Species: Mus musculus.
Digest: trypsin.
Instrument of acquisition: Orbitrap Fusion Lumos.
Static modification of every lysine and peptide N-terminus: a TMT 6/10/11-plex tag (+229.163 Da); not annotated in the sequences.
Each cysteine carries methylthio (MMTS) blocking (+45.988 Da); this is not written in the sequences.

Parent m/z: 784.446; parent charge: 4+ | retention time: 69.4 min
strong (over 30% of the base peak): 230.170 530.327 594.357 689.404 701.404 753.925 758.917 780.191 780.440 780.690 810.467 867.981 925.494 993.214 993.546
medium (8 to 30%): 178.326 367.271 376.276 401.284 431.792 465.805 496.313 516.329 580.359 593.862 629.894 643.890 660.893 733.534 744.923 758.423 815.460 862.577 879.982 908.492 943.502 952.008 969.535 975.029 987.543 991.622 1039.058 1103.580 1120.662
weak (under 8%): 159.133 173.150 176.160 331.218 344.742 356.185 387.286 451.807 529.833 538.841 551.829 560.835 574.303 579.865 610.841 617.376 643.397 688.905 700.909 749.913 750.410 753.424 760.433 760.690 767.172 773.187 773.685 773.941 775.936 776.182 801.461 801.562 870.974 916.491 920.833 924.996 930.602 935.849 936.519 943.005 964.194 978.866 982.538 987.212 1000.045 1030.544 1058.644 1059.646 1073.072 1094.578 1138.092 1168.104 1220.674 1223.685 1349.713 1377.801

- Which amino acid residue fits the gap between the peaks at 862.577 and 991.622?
  Delta = 129.045; match: glutamine (Q) with deamidation (residue mass 129.043).

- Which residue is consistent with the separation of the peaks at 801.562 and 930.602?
  The interval measures 129.040 and matches glutamate (E), residue mass 129.043.

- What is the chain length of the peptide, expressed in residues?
  It contains 19 residues.

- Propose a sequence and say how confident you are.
    TKLEQQVDDLEGSLEQ[Deamidated]EKK: 99%

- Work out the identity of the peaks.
  780.440 precursor-NH3++++ 13C
925.494 y12++
780.690 precursor-NH3++++ 13C2
689.404 y8++
780.191 precursor-NH3++++
230.170 whole tag
753.925 y9++
810.467 y10++
867.981 y11++
465.805 b4++
975.029 y13++
496.313 y4++
758.423 b9++
376.276 y1
367.271 y2++
660.893 y7++
593.862 b6++
431.792 y3++
401.284 b3++
1120.662 y5
733.534 y2
991.622 y4
862.577 y3
744.923 y9-H2O++
1039.058 y14++
750.410 b9-NH3++ 13C
560.835 y5++
916.491 y12-H2O++
617.376 y6++
529.833 b5++
344.742 b2++
643.397 b7++
700.909 b8++
749.913 b9-NH3++
930.602 b4
801.461 y10-H2O++
1377.801 y8
331.218 b1
943.005 b13-NH3++
1030.544 y14-NH3++
1094.578 y15-NH3++
801.562 b3
551.829 y5-H2O++
870.974 b11-NH3++

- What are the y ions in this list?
  y1, y2, y3, y4, y5, y6, y7, y8, y9, y10, y11, y12, y13 and y14.

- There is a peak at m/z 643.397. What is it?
  For m/z 643.397, the assignment is b7++: the first 7 residues (TKLEQQV), charge 2+.

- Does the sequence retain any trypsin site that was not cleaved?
  Missed cleavage count: 2; located after K2 and K18.

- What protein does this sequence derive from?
  Myosin-4 (Myh4, Q5SX39), residues 1029 to 1047 (not unique: other genes encoding it, 1).